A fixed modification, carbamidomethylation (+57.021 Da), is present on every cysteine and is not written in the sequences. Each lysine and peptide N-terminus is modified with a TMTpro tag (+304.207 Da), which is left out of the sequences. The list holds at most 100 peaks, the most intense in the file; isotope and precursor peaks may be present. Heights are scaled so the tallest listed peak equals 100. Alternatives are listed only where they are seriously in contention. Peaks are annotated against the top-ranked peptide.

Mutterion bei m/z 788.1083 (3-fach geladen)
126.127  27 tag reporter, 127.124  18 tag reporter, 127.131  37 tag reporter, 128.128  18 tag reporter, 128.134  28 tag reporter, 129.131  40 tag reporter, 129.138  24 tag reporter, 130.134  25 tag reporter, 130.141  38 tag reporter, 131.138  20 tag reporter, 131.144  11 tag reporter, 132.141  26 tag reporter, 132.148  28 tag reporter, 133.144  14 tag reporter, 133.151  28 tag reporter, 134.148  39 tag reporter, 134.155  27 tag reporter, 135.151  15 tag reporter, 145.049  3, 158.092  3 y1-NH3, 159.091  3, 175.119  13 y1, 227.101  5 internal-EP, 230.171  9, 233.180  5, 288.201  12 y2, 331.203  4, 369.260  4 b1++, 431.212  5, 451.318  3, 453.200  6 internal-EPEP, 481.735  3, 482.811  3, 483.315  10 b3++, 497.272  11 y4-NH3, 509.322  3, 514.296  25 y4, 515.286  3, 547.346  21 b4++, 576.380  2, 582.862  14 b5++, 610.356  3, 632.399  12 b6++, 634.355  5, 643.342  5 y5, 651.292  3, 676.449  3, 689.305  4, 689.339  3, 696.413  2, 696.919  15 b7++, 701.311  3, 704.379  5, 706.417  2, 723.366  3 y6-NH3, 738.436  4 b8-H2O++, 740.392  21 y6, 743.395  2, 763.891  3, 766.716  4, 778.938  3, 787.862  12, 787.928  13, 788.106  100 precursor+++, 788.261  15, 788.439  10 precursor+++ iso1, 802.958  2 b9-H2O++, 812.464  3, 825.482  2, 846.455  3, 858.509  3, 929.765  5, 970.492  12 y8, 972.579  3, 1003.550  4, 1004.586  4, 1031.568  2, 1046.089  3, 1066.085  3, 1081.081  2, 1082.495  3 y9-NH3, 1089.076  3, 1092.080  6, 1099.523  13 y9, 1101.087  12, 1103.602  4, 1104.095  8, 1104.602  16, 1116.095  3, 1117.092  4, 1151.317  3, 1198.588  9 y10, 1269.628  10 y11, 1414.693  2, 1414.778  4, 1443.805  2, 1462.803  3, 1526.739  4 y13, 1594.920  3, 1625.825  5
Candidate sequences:
* KVEQAVETEPEPELR - 99%
Chemical formula: C91[13C]14H174N22[15N]4O34
Intensity explained: 77%
Bonds covered: 12 of 14
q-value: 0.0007

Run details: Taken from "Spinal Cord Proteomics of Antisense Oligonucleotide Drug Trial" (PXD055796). organism=Homo sapiens. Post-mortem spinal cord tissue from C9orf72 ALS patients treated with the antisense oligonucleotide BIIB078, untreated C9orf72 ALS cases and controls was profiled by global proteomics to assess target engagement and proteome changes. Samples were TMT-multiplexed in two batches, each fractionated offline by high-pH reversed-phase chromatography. Conditions of this sample: run type: fraction series; material: spinal cord tissue; extract: high-pH reversed-phase peptide fraction; fraction: 60. The protease here was trypsin. The mass spectrometer used was Orbitrap Astral, with HCD as the fragmentation method.